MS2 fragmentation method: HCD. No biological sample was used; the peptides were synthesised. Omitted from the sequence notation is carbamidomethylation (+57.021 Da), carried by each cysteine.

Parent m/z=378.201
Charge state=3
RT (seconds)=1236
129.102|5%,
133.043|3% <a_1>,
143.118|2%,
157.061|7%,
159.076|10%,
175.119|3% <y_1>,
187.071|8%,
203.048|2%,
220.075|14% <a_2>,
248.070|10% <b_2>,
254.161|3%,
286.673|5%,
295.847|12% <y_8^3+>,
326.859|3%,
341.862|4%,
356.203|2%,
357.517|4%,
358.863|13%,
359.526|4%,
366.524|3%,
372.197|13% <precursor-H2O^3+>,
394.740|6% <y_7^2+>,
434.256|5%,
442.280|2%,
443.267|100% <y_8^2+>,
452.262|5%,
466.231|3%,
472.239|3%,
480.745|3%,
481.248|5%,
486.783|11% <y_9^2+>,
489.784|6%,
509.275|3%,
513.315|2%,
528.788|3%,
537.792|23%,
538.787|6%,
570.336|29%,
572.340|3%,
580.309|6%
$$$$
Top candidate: CSPSSLGLRR, 90%
Monoisotopic mass: 1131.5819 Da; Matched intensity: 49%; Cleavages seen: 4 of 9